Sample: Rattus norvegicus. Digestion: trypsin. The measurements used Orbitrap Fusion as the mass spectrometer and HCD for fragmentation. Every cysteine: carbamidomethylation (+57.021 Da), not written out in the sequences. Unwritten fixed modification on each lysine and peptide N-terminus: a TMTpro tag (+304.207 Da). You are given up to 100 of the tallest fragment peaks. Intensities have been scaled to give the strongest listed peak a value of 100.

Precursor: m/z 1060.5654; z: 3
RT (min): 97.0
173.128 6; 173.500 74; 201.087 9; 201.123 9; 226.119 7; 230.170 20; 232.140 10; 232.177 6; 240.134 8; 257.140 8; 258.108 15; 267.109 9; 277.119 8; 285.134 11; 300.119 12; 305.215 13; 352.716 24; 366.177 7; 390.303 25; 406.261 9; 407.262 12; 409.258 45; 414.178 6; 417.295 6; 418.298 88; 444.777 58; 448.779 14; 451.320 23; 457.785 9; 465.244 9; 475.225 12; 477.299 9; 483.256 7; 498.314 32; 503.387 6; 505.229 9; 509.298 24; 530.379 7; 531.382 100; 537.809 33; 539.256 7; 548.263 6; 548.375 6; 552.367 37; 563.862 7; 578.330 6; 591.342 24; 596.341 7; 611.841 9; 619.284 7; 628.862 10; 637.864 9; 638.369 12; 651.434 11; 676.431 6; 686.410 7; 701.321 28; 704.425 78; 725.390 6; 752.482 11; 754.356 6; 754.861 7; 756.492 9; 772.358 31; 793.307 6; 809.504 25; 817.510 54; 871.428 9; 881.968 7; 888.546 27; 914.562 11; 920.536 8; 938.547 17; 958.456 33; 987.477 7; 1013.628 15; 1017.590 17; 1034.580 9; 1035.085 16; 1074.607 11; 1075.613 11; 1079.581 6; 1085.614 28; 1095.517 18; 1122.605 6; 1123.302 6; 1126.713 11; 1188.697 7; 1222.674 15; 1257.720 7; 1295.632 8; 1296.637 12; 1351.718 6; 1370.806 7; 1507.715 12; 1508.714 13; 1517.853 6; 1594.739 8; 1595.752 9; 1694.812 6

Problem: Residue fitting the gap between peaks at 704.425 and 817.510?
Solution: Subtraction gives 113.085, which matches the residue mass of leucine or isoleucine (L/I) (113.084).

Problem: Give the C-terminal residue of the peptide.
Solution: Arginine, i.e. R.

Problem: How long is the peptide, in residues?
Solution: A total of 28 residues.

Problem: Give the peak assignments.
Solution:
704.43 → b(4)
817.51 → b(5)
958.46 → y(9)
772.36 → y(7)
701.32 → y(6)
888.55 → b(6)
591.34 → b(3)
1095.52 → y(10)
1017.59 → b(7)
258.11 → int(AEG)
1508.71 → y(14) isotope
305.22 → intact tag
475.23 → y(4)
300.12 → int(SPD)
1296.64 → y(12) isotope
1507.72 → y(14)
1075.61 → b(8) isotope
1074.61 → b(8)
232.14 → y(2)
406.26 → b(1)
1595.75 → y(15) isotope
477.30 → b(2)
871.43 → y(8)
1295.63 → y(12)
1594.74 → y(15)
539.26 → y(10)-H2O²⁺
686.41 → b(4)-H2O
754.86 → y(14)²⁺ isotope
548.26 → y(10)²⁺
676.43 → a(4)
754.36 → y(14)²⁺

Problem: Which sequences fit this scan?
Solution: TANLLAEGLSLVVSPDSIHSVAPENEGR (prob. 0.99)
Likely also present: LLPQGTVIFEDISIEHFEGTVTK [z=3] - y(1) 451.32, b(2) 531.38, y(2) 552.37, y(3) 651.43, y(4) 752.48, b(4) 756.49, y(5) 809.50, b(6) 914.56, y(6) 938.55, b(7) 1013.63, y(7) 1085.61, b(8) 1126.71, y(8) 1222.67, y(9) 1351.72, b(11) 1517.85